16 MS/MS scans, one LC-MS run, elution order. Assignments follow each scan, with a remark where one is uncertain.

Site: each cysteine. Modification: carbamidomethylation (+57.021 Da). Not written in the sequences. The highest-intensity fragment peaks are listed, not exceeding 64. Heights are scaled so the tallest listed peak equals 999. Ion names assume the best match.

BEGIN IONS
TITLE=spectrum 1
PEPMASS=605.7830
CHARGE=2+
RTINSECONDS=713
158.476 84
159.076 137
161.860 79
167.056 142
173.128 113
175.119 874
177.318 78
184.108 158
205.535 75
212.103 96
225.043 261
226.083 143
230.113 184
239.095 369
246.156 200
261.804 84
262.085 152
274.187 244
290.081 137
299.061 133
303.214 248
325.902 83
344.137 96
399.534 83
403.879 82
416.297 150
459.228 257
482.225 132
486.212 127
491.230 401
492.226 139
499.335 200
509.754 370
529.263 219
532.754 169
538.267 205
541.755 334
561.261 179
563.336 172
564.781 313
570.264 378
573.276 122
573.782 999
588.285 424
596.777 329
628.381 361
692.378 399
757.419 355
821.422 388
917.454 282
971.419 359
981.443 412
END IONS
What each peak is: 175.119 (y1) | 303.214 (y2) | 416.297 (y3) | 563.336 (y4) | 692.378 (y5) | 821.422 (y6) | 981.443 (y7) | 491.230 (y7^2) | 541.755 (y8^2) | 570.264 (y9^2) | 230.113 (b3) | 499.335 (y4-64) | 628.381 (y5-64) | 757.419 (y6-64) | 917.454 (y7-64) | 459.228 (y7-64^2) | 482.225 (y7-18^2) | 509.754 (y8-64^2) | 532.754 (y8-18^2) | 538.267 (y9-64^2) | 561.261 (y9-18^2) | 212.103 (b3-18) | 573.782 (parent-64^2) | 596.777 (parent-18^2)
Peptide candidates:
1. AGTCEEM(ox)IKR	99%
PTMs: oxidation on M7
Bond coverage: 9 of 9
Observed mass: 1209.551 Da
Peptide ends: one end was not made by the enzyme

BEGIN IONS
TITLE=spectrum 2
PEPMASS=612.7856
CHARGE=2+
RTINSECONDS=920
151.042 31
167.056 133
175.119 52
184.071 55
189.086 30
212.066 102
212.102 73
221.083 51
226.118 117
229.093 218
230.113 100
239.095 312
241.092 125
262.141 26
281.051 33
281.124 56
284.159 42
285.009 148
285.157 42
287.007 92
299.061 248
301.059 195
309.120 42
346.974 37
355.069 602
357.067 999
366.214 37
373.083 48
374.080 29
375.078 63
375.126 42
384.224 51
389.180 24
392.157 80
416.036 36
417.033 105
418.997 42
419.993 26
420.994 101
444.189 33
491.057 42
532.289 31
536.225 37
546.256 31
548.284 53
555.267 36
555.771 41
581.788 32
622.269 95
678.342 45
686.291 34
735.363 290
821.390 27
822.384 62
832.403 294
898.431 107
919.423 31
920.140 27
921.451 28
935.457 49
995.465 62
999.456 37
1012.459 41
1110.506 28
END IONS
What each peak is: 262.141 (y2) | 622.269 (y6) | 735.363 (y7) | 832.403 (y8) | 995.465 (y9) | 555.267 (y10^2) | 229.093 (b2) | 392.157 (b3) | 546.256 (y10-18^2) | 212.066 (b2-17) | 375.126 (b3-17) | 555.771 (y10^2 13C)
Peptide candidates:
1. NNYPISSGEDK via the M+1 peak	90%
PTMs: none
Bond coverage: 6 of 10
Observed mass: 1223.557 Da (M+1 peak)

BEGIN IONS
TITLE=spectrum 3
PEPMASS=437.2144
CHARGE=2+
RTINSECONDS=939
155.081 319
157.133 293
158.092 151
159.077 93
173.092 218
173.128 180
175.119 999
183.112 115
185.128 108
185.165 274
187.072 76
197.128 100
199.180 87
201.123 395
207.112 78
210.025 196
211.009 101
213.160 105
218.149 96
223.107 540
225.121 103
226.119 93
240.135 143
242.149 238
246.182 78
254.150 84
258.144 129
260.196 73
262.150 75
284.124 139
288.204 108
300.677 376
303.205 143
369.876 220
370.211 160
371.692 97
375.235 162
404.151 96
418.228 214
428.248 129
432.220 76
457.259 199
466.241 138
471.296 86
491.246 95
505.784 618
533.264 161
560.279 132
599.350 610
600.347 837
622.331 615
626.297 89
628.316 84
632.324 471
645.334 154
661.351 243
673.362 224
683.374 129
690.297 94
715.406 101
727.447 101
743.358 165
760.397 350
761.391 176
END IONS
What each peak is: 175.119 (y1) | 466.241 (y3) | 622.331 (y5) | 158.092 (y1-17) | 223.107 (a2)
Peptide candidates:
1. SYGVYQR via the M+1 peak	85%
2. other	15%
PTMs: none
Bond coverage: 3 of 6
Observed mass: 872.414 Da (M+1 peak)

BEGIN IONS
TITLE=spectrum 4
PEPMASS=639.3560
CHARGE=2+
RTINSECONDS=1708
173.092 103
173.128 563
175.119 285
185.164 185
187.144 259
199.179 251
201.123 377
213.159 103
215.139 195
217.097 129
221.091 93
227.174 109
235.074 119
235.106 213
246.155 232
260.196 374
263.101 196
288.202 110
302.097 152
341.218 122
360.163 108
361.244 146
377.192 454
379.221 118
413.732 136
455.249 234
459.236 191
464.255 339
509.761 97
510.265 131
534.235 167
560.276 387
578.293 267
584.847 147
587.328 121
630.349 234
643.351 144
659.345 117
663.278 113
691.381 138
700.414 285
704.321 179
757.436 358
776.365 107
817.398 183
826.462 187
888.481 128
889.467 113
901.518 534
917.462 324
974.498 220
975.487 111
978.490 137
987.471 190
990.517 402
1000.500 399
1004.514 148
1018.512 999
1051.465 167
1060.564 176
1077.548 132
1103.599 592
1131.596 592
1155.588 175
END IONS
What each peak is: 260.196 (y2) | 361.244 (y3) | 578.293 (y5) | 691.381 (y6) | 901.518 (y8) | 221.091 (b2) | 377.192 (b3) | 587.328 (b5) | 700.414 (b6) | 757.436 (b7) | 379.221 (b7^2) | 917.462 (b8) | 459.236 (b8^2) | 1018.512 (b9) | 509.761 (b9^2) | 1131.596 (b10) | 360.163 (b3-17) | 1000.500 (b9-18) | 889.467 (a8) | 990.517 (a9) | 1103.599 (a10) | 630.349 (parent-18^2) | 187.144 (internal TI-28) | 199.179 (internal LL-28) | 215.139 (internal TI) | 227.174 (internal LL)
Peptide candidates:
1. YGRPLLGCTIK	99%
PTMs: only the fixed ones
Bond coverage: 8 of 10
Observed mass: 1276.697 Da

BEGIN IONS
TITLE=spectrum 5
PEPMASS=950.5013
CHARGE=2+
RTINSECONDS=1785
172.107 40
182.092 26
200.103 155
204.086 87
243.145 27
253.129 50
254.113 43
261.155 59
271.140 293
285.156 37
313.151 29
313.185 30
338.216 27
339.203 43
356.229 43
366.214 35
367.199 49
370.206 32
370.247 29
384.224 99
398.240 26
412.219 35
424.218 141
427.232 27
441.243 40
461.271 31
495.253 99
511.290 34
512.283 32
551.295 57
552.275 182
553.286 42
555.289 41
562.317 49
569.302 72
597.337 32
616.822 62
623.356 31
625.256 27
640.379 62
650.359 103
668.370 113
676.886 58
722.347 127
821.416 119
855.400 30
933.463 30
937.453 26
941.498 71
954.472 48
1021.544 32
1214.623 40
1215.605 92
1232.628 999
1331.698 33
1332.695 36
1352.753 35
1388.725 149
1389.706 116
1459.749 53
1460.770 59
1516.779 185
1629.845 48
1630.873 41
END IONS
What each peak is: 261.155 (y2) | 553.286 (y10^2) | 1331.698 (y12) | 1388.725 (y13) | 1459.749 (y14) | 1516.779 (y15) | 1629.845 (y16) | 200.103 (b2) | 271.140 (b3) | 384.224 (b4) | 441.243 (b5) | 512.283 (b6) | 569.302 (b7) | 182.092 (b2-18) | 253.129 (b3-18) | 254.113 (b3-17) | 366.214 (b4-18) | 367.199 (b4-17) | 424.218 (b5-17) | 495.253 (b6-17) | 551.295 (b7-18) | 552.275 (b7-17) | 172.107 (a2) | 243.145 (a3) | 356.229 (a4) | 941.498 (parent-18^2) | 285.156 (internal AVN) | 313.185 (internal AALG) | 1332.695 (y12 13C)
Peptide candidates:
1. QAALGAGIP(ox)NTVVCTAVNK	35%
2. other	65%
Observed mass: 1898.988 Da

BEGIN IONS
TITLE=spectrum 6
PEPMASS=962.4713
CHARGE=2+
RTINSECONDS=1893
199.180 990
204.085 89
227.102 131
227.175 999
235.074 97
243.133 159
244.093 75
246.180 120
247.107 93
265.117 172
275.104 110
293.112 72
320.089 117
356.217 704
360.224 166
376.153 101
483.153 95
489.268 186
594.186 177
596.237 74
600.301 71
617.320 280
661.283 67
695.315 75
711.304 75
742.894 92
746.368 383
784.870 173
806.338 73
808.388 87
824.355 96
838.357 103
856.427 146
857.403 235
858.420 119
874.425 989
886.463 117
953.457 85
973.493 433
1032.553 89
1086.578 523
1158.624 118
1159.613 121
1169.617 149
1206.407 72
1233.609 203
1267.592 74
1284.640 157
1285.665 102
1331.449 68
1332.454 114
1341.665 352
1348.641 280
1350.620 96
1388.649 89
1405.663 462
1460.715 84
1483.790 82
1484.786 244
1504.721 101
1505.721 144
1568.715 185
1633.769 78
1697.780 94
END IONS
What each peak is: 246.180 (y2) | 360.224 (y3) | 489.268 (y4) | 617.320 (y5) | 746.368 (y6) | 874.425 (y7) | 973.493 (y8) | 1086.578 (y9) | 1233.609 (y10) | 1348.641 (y11) | 1405.663 (y12) | 1568.715 (y13) | 784.870 (y13^2) | 1697.780 (y14) | 227.175 (b2) | 356.217 (b3) | 838.357 (b7) | 600.301 (y5-17) | 856.427 (y7-18) | 857.403 (y7-17) | 1169.617 (y10-64) | 1284.640 (y11-64) | 1341.665 (y12-64) | 1388.649 (y12-17) | 1504.721 (y13-64) | 1633.769 (y14-64) | 199.180 (a2) | 953.457 (parent-18^2) | 243.133 (internal LE) | 244.093 (internal EN) | 265.117 (internal EY-28) | 275.104 (internal EY-18) | 293.112 (internal EY) | 320.089 (internal GN(deam)M(ox)) | 376.153 (internal N(deam)M(ox)L) | 483.153 (internal YGN(deam)M(ox)) | 1505.721 (y13-64 13C)
Peptide candidates:
1. LLEYGN(deam)M(ox)LVQEQENVK	99%
PTMs: deamidation on N6 and oxidation on M7
Bond coverage: 13 of 15
Observed mass: 1922.928 Da

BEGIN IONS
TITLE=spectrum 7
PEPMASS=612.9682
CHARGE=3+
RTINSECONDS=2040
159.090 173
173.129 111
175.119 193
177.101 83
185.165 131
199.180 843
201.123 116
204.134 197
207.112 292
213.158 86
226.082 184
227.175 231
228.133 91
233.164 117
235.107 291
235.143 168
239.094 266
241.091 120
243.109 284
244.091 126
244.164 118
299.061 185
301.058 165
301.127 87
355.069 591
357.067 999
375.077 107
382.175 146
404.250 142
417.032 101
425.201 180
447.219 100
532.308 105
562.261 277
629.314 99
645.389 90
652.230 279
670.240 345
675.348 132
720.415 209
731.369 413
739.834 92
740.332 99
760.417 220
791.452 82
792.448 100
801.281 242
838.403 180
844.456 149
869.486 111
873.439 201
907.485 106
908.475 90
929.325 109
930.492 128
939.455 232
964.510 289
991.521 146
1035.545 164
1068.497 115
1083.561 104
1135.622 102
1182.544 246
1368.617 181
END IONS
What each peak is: no ion series assigned
Peptide candidates: none found
Observed mass: 1835.883 Da

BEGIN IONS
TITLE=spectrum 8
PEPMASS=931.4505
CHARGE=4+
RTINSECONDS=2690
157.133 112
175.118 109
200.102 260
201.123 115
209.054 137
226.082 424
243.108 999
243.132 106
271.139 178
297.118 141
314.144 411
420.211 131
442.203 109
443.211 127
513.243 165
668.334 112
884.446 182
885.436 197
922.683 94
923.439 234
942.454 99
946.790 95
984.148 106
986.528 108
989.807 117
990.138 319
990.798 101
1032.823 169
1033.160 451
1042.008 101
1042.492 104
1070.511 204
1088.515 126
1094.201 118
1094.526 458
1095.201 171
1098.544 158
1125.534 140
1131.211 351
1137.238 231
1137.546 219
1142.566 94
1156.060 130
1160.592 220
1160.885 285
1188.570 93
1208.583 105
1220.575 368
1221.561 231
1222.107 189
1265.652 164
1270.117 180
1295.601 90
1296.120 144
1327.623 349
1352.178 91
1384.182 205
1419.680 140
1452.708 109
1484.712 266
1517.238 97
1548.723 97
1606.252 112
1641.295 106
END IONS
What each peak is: 420.211 (y4) | 1142.566 (y10) | 884.446 (y15^2) | 1098.544 (y19^2) | 1156.060 (y20^2) | 1220.575 (y21^2) | 1270.117 (y22^2) | 1327.623 (y23^2) | 885.436 (y23^3) | 1384.182 (y24^2) | 1419.680 (y25^2) | 946.790 (y25^3) | 989.807 (y26^3) | 1548.723 (y27^2) | 1032.823 (y27^3) | 1070.511 (y28^3) | 1094.201 (y29^3) | 243.108 (b2) | 314.144 (b3) | 442.203 (b4) | 513.243 (b5) | 1042.008 (b19^2) | 1125.534 (y10-17) | 226.082 (b2-17) | 297.118 (b3-17) | 200.102 (internal QA) | 201.123 (internal LS) | 243.132 (internal LE) | 271.139 (internal AQA) | 443.211 (internal ALEE) | 990.138 (y26^3 13C) | 1033.160 (y27^3 13C) | 1094.526 (y29^3 13C)
Peptide candidates:
1. NQAQALEEALDVEDLEADKRPEDLM(ox)LSYVSGEK via the M+1 peak	98%
PTMs: oxidation on M25
Bond coverage: 17 of 32
Observed mass: 3721.773 Da (M+1 peak)

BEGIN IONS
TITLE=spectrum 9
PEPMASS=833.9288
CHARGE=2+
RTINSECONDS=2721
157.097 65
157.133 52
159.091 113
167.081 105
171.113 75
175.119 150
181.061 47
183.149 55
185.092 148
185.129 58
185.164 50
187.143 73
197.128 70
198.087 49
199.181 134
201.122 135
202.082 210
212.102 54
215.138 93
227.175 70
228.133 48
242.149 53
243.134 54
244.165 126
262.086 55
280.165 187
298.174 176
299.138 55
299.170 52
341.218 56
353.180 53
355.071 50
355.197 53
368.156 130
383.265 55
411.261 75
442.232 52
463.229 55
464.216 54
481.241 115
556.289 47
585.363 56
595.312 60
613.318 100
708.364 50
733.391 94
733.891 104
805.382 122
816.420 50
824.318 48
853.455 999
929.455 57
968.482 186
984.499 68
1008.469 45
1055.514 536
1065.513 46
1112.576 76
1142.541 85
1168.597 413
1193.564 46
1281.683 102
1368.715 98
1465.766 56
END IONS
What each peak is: 175.119 (y1) | 556.289 (y4) | 853.455 (y7) | 968.482 (y8) | 1055.514 (y9) | 1168.597 (y10) | 1281.683 (y11) | 1368.715 (y12) | 1465.766 (y13) | 733.391 (y13^2) | 202.082 (b2) | 299.138 (b3) | 368.156 (b4-18) | 481.241 (b5-18) | 595.312 (b6-17) | 157.097 (internal PS-28) | 167.081 (internal PS-18) | 185.092 (internal PS) | 199.181 (internal IL-28) | 201.122 (internal SI) | 212.102 (internal NP) | 227.175 (internal IL) | 280.165 (internal PSI-18) | 298.174 (internal PSI) | 411.261 (internal PSIL) | 613.318 (internal PSILSN(deam)) | 733.891 (y13^2 13C)
Peptide candidates:
1. SNPSILSN(deam)PSLSFFR	99%
PTMs: deamidation on N8
Bond coverage: 9 of 14
Observed mass: 1665.843 Da

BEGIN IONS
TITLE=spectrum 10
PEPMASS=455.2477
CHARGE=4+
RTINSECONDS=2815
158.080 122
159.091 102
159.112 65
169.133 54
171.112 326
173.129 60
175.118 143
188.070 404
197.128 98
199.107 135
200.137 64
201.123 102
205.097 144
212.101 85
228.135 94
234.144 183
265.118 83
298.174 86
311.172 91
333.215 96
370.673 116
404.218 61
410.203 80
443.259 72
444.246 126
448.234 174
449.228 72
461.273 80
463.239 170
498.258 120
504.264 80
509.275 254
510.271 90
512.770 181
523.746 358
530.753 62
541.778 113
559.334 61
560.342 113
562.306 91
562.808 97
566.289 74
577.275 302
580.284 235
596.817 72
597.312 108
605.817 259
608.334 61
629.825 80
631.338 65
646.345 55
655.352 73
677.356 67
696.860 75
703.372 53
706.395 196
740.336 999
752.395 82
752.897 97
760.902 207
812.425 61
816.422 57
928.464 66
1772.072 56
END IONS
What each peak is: 234.144 (y2) | 333.215 (y3) | 461.273 (y4) | 560.342 (y5) | 463.239 (y8^2) | 512.770 (y9^2) | 562.306 (y10^2) | 605.817 (y11^2) | 655.352 (y12^2) | 760.902 (y14^2) | 197.128 (b2) | 298.174 (b3) | 509.275 (b5) | 608.334 (b6) | 443.259 (y4-18) | 444.246 (y4-17) | 504.264 (y9-17^2) | 596.817 (y11-18^2) | 597.312 (y11-17^2) | 646.345 (y12-18^2) | 703.372 (y13-18^2) | 752.395 (y14-17^2) | 677.356 (b7-18) | 169.133 (a2) | 311.172 (internal PNV) | 410.203 (internal PTPN) | 562.808 (y10^2 13C) | 752.897 (y14-17^2 13C)
Peptide candidates:
1. VPTPNVSVVDLVVQVSK with a calcium ion in place of two protons (+37.947 Da) (unlocalised)	90%
Observed mass: 1816.962 Da

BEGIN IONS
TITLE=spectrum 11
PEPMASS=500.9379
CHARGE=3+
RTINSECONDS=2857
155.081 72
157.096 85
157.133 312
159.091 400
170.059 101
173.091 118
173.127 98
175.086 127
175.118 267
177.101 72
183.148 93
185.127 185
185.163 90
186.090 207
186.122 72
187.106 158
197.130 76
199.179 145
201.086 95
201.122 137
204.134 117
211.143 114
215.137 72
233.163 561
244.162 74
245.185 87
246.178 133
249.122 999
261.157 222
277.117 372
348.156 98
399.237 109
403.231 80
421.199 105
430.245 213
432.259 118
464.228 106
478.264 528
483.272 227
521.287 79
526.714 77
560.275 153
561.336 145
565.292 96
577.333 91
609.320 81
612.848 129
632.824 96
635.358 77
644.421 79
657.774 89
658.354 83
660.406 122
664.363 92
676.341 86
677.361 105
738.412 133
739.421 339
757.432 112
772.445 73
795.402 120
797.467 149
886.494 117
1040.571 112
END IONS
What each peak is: 246.178 (y2) | 561.336 (y4) | 660.406 (y5) | 797.467 (y6) | 399.237 (y6^2) | 1040.571 (y8) | 577.333 (y9^2) | 612.848 (y10^2) | 677.361 (y11^2) | 277.117 (b2) | 348.156 (b3) | 421.199 (b7^2) | 430.245 (y3-18) | 249.122 (a2) | 159.091 (imm W)
Peptide candidates:
1. FEALGWHVIW(ox)VK	65%
2. other	35%
Observed mass: 1499.792 Da

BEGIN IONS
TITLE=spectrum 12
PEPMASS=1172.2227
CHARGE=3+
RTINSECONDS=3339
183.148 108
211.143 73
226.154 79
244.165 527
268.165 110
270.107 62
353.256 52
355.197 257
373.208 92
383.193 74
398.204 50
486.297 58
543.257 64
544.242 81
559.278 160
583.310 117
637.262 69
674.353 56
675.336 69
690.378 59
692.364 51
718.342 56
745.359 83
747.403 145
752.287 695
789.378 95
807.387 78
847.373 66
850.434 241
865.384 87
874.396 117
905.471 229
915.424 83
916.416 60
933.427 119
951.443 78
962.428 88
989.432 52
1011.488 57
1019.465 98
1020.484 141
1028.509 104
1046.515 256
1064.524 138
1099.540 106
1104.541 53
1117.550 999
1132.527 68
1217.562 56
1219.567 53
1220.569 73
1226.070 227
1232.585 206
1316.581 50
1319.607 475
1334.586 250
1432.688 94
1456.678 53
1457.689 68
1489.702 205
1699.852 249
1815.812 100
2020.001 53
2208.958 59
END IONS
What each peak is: 244.165 (y2) | 373.208 (y3) | 486.297 (y4) | 690.378 (y6) | 747.403 (y7) | 905.471 (y9) | 1020.484 (y10) | 1117.550 (y11) | 559.278 (y11^2) | 1232.585 (y12) | 1319.607 (y13) | 1432.688 (y14) | 1489.702 (y15) | 745.359 (y15^2) | 1699.852 (y17) | 850.434 (y17^2) | 1226.070 (y24^2) | 692.364 (b6) | 807.387 (b7) | 951.443 (b9) | 1064.524 (b10) | 1815.812 (b17) | 226.154 (y2-18) | 355.197 (y3-18) | 1099.540 (y11-18) | 1217.562 (y24-17^2) | 398.204 (b4-18) | 674.353 (b6-18) | 675.336 (b6-17) | 789.378 (b7-18) | 847.373 (b8-17) | 933.427 (b9-18) | 1046.515 (b10-18) | 1316.581 (b13-17) | 183.148 (internal LP-28) | 211.143 (internal LP) | 268.165 (internal LPG) | 270.107 (internal PGD) | 383.193 (internal LPGD) | 583.310 (internal PLGLSD) | 637.262 (internal PGDYGF)
Peptide candidates:
1. QSLSYLDGSLPGDYGFDPLGLSDPDGTGGFIEPK	75%
2. other	25%
Observed mass: 3513.646 Da

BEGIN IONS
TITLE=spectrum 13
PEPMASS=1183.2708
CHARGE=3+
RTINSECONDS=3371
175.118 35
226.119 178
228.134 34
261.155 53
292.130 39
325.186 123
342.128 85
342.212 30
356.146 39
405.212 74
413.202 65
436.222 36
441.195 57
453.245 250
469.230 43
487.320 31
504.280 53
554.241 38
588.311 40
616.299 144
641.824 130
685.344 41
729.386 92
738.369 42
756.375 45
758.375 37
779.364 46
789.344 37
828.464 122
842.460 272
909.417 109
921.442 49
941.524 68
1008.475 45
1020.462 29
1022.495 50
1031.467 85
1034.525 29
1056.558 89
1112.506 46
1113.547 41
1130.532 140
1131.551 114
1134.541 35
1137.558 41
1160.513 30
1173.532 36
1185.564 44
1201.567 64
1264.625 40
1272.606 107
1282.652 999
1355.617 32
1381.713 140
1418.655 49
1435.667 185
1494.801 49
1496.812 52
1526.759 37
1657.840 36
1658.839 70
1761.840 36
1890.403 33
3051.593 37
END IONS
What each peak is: 261.155 (y2) | 487.320 (y4) | 842.460 (y7) | 941.524 (y8) | 1056.558 (y9) | 1282.652 (y11) | 641.824 (y11^2) | 1381.713 (y12) | 1494.801 (y13) | 1657.840 (y14) | 685.344 (b6) | 756.375 (b7) | 1031.467 (b9) | 1130.532 (b10) | 1201.567 (b11) | 1272.606 (b12) | 1435.667 (b13) | 1264.625 (y11-18) | 554.241 (b5-18) | 738.369 (b7-18) | 1112.506 (b10-18) | 1418.655 (b13-17) | 226.119 (internal PQ) | 228.134 (internal QV) | 292.130 (internal QY) | 325.186 (internal PQV) | 342.128 (internal PED) | 405.212 (internal QYL) | 441.195 (internal VPED) | 453.245 (internal PQVQ) | 469.230 (internal PEEI) | 504.280 (internal VQYL) | 729.386 (internal PQVQYL) | 1658.839 (y14 13C)
Peptide candidates:
1. ELVDDLAM(ox)QVAAYPQVQYLVPEDVPEEIINK via the M+3 peak	95%
PTMs: oxidation on M8
Bond coverage: 16 of 30
Observed mass: 3546.791 Da (M+3 peak)

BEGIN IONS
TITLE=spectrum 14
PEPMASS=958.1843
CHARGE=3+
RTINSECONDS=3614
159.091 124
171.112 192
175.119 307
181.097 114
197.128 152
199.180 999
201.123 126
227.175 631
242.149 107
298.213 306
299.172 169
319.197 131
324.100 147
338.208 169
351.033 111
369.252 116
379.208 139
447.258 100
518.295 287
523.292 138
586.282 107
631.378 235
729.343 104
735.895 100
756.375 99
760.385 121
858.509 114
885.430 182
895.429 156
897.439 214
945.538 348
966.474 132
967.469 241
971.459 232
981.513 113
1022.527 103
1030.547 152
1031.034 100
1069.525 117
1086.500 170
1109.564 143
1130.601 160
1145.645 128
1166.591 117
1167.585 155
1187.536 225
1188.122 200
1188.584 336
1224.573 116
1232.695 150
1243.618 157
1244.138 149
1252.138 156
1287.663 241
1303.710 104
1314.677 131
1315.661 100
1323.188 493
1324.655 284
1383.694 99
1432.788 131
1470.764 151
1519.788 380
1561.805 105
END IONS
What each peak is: 319.197 (y3) | 447.258 (y4) | 518.295 (y5) | 631.378 (y6) | 858.509 (y8) | 945.538 (y9) | 1145.645 (y11) | 1232.695 (y12) | 1303.710 (y13) | 1432.788 (y14) | 1561.805 (y15) | 1030.547 (y20^2) | 1130.601 (y22^2) | 1188.122 (y23^2) | 1252.138 (y24^2) | 1287.663 (y25^2) | 1323.188 (y26^2) | 227.175 (b2) | 298.213 (b3) | 369.252 (b4) | 1243.618 (y24-17^2) | 1314.677 (y26-17^2) | 199.180 (a2) | 201.123 (internal SL)
Peptide candidates:
1. LIAAQDSLVEAAKEEASSISNIIAQATK via the M+1 peak	99%
PTMs: none
Bond coverage: 17 of 27
Observed mass: 2871.531 Da (M+1 peak)

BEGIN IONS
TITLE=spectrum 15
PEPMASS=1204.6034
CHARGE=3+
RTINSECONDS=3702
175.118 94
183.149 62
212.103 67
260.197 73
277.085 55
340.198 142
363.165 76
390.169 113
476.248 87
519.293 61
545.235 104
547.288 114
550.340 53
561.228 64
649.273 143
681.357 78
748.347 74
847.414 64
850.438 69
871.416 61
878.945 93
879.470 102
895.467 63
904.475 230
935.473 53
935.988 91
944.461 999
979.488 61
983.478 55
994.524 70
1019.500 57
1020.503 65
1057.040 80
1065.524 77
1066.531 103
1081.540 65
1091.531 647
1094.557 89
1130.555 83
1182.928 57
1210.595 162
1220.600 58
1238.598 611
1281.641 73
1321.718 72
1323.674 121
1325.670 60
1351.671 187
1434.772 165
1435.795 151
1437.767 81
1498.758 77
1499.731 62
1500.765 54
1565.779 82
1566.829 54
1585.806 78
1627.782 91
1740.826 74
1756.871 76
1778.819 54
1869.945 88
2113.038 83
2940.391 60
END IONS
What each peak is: 175.118 (y1) | 649.273 (y5) | 748.347 (y6) | 847.414 (y7) | 944.461 (y8) | 1091.531 (y9) | 1238.598 (y10) | 1351.671 (y11) | 1627.782 (y13) | 1740.826 (y14) | 363.165 (b3) | 476.248 (b4) | 547.288 (b5) | 1756.871 (b17) | 878.945 (b17^2) | 1869.945 (b18) | 935.473 (b18^2) | 1220.600 (y10-18) | 983.478 (y16-17^2) | 519.293 (a5) | 212.103 (internal PGG) | 277.085 (internal EM(ox)) | 340.198 (internal PGGK) | 390.169 (internal LEM(ox))
Peptide candidates:
1. FTNIAPGGKPISVTDEEILEM(ox)IFFPVVNEACR via the M+2 peak	90%
PTMs: oxidation on M21
Bond coverage: 14 of 31
Observed mass: 3610.788 Da (M+2 peak)

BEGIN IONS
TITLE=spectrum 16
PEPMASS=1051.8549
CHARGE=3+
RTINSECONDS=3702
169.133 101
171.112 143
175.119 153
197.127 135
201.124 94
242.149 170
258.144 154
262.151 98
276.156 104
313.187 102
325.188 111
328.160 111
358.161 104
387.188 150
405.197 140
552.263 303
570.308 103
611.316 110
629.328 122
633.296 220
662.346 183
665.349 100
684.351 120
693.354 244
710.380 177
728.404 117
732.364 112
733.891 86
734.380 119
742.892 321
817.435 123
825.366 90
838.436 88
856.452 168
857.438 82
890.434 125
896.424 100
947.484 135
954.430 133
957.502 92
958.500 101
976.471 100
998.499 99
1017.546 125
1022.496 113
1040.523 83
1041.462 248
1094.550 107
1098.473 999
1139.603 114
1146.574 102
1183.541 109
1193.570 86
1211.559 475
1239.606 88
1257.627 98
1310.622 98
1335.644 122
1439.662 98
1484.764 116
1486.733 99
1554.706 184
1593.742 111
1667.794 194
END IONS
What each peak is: 276.156 (y2) | 405.197 (y3) | 552.263 (y4) | 665.349 (y5) | 954.430 (y7) | 1041.462 (y8) | 1098.473 (y9) | 1211.559 (y10) | 1310.622 (y11) | 1439.662 (y12) | 1554.706 (y13) | 1667.794 (y14) | 171.112 (b2) | 242.149 (b3) | 313.187 (b4) | 629.328 (b8) | 728.404 (b9) | 856.452 (b10) | 957.502 (b11) | 1484.764 (b16) | 258.144 (y2-18) | 387.188 (y3-18) | 1193.570 (y10-18) | 611.316 (b8-18) | 710.380 (b9-18) | 838.436 (b10-18) | 1040.523 (b12-18) | 1139.603 (b13-18) | 201.124 (internal TV) | 328.160 (internal VNN) | 358.161 (internal IDE) | 958.500 (b11 13C)
Peptide candidates:
1. VAAATGGTVQTTVNNVIDEVLGSCELFEEK via the M+2 peak	99%
PTMs: only the fixed ones
Bond coverage: 19 of 29
Observed mass: 3152.543 Da (M+2 peak)

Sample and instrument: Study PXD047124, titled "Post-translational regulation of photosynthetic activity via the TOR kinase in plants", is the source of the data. The sample was prepared from Nicotiana benthamiana. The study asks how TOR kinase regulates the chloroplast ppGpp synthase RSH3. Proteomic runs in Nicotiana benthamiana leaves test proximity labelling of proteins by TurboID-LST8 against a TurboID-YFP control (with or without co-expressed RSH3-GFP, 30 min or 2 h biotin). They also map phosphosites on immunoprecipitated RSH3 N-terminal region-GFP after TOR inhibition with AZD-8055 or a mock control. Conditions of this sample: material: leaf; treatment: biotin labelling; time: 2 h; extract: streptavidin enrichment of biotinylated proteins. Digested with trypsin. The mass spectrometer used was Q Exactive, with HCD as the fragmentation method.